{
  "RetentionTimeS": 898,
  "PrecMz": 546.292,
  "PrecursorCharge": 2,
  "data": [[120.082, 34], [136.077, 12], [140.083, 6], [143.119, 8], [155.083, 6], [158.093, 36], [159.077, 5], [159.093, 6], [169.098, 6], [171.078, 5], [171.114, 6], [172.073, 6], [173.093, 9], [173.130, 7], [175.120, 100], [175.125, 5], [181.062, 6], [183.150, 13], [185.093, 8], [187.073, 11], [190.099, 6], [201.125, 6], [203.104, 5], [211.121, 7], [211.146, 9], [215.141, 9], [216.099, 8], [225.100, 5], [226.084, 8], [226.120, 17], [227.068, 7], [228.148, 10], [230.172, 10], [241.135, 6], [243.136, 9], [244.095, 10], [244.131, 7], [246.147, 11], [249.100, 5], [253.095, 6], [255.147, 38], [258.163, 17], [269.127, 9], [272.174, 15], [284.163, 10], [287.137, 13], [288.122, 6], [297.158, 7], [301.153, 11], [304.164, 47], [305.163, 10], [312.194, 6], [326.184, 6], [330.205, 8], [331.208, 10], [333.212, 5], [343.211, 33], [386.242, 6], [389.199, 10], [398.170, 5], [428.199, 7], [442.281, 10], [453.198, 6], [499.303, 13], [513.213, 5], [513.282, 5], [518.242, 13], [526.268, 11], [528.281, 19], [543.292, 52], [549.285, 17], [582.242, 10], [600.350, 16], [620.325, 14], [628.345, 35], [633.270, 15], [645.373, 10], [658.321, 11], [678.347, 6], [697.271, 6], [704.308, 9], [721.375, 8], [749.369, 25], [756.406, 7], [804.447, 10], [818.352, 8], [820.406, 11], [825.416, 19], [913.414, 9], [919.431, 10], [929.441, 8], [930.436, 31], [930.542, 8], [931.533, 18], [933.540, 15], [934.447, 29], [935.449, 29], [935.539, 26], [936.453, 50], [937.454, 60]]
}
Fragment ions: 175.120 is y(1) | 272.174 is y(2) | 343.211 is y(3) | 543.292 is y(5) | 658.321 is y(6) | 549.285 is b(2) | 620.325 is b(3) | 749.369 is b(4) | 820.406 is b(5) | 158.093 is y(1)-NH3 | 255.147 is y(2)-NH3 | 326.184 is y(3)-NH3 | 526.268 is y(5)-NH3 | 721.375 is a(4)
ID: (tmtpro)-EDAEAPR
Confidence: 98%
Mods: a TMTpro tag on the N-terminus
Monoisotopic mass: 1090.5579 Da
Bonds covered: 6 of 6
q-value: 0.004
Protein's organism: Mus musculus
Precursor neutral mass: 1090.569 Da
Order not fixed by the main ion series: none

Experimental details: Species of origin: Mus musculus. Hippocampal tissue fractions run on short gels, in-gel trypsin digestion, TMT18-plex labelling, pooled, basic pH RP fractionation, nano C18 90 min gradient LC-MS/MS on Orbitrap Exploris 480, data-dependent HCD. Sample details: run type: fraction series; material: hippocampus; fraction: 9. The digest was prepared with trypsin. Spectra from Orbitrap Exploris 480, fragmentation method HCD.